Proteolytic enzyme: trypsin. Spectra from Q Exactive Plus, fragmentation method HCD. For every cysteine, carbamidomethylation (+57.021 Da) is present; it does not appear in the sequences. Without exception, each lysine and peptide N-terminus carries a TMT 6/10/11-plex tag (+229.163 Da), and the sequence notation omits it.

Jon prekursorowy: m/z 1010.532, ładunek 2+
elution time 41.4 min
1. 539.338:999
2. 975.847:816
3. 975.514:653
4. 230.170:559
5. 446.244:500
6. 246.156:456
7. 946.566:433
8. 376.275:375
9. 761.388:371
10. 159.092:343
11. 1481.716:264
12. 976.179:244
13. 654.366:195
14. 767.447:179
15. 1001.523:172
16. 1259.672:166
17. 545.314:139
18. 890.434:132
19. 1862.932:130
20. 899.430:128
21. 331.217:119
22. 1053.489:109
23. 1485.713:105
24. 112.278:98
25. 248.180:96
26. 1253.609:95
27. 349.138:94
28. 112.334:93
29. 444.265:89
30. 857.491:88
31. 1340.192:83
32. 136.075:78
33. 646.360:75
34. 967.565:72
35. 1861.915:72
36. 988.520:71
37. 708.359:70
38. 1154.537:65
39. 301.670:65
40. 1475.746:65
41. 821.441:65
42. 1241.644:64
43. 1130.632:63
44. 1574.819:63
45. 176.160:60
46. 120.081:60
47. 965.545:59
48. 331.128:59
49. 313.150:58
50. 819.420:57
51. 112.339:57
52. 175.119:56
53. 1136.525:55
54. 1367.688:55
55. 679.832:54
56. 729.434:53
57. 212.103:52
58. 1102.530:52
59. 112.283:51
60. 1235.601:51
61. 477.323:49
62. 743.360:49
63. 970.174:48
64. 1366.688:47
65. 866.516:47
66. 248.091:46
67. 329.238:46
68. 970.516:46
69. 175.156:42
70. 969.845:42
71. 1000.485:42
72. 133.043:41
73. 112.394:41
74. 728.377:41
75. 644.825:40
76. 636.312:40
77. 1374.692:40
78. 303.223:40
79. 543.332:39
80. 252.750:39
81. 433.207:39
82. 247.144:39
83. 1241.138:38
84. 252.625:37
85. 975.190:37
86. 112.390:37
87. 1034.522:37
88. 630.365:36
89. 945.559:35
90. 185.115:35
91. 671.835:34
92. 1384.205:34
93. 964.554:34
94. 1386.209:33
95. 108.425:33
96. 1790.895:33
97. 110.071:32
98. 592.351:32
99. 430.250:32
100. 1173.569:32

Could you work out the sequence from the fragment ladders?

A precursor at m/z 1010.532 with charge 2+ means a neutral mass of 2019.049 Da.

y series from the C-terminal end, starting value H2O + H+ (19.018):
y1 376.275: +357.257 = K(+229.16)
y2 539.338: +163.063 = Y
y3 654.366: +115.028 = D
y4 767.447: +113.081 = L/I
y5 866.516: +99.069 = V
y6 967.565: +101.049 = T
y7 1130.632: +163.067 = Y
y8 1259.672: +129.040 = E
y9 1374.692: +115.020 = D
y10 1475.746: +101.054 = T
y11 1574.819: +99.073 = V
The gap from the last y ion to the whole peptide (MH+) is 445.24, which corresponds to a gap that could be D + T, or E + S, after taking off the terminal +229.16

Beginning at a proton (1.007), read the b ions from the N-terminus:
b1 331.217: +330.210 = T with the terminal +229.16
b2 446.244: +115.027 = D
b3 545.314: +99.070 = V
b4 646.360: +101.046 = T
b5 761.388: +115.028 = D
b6 890.434: +129.046 = E
b7 1053.489: +163.055 = Y
b8 1154.537: +101.048 = T
b9 1253.609: +99.072 = V
b10 1366.688: +113.079 = L/I
b11 1481.716: +115.028 = D
MH+ less water exceeds the last b ion by 520.33, corresponding to a gap that could be K(+229.16) + Y

Peptide: TDVTDEYTVLDYK | calculated mass: 2019.045 Da. The steps do not tell L from I, so the letters chosen there are not shown by the ladders.

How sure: high, 99%
Fragment assignments: [(376.275, "y1"), (539.338, "y2"), (654.366, "y3"), (767.447, "y4"), (866.516, "y5"), (967.565, "y6"), (1130.632, "y7"), (1259.672, "y8"), (1374.692, "y9"), (1475.746, "y10"), (1574.819, "y11"), (331.217, "b1"), (446.244, "b2"), (545.314, "b3"), (646.360, "b4"), (761.388, "b5"), (890.434, "b6"), (1053.489, "b7"), (1154.537, "b8"), (1253.609, "b9"), (1366.688, "b10"), (1481.716, "b11"), (1136.525, "b8-H2O"), (1235.601, "b9-H2O"), (303.223, "a1"), (1001.523, "prec-H2O++"), (136.075, "immonium Y"), (230.170, "intact tag"), (1367.688, "b10 iso1")]